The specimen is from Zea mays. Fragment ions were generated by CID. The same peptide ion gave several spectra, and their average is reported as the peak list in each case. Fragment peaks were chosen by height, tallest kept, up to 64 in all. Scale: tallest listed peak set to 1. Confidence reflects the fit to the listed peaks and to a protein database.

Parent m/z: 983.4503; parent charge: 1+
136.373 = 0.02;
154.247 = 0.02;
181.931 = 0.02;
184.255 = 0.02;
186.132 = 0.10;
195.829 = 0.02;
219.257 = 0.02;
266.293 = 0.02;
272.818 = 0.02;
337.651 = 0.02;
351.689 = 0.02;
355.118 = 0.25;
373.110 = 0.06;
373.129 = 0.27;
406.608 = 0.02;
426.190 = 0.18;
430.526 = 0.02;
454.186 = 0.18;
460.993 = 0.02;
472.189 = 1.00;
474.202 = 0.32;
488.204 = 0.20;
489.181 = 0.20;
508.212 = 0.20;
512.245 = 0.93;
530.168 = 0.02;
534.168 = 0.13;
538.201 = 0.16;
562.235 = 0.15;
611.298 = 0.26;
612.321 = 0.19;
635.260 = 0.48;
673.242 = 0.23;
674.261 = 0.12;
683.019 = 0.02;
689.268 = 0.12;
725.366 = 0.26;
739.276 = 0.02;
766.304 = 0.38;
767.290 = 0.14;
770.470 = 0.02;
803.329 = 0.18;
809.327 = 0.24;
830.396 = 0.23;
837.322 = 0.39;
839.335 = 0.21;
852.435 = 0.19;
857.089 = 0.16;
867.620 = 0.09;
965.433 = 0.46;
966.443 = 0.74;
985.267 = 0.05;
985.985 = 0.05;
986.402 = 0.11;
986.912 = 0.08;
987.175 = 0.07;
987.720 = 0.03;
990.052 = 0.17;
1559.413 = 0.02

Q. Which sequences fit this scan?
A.
1. EENVYMAK - firm

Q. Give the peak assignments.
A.
m/z 472.189: b4
m/z 512.245: y4
m/z 966.443: prec-NH3
m/z 635.260: b5
m/z 965.433: prec-H2O
m/z 837.322: b7
m/z 766.304: b6
m/z 373.129: b3
m/z 611.298: y5
m/z 725.366: y6
m/z 809.327: a7
m/z 508.212: internal NVYM
m/z 454.186: b4-H2O

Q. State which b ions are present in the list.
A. b3, b4, b5, b6 and b7.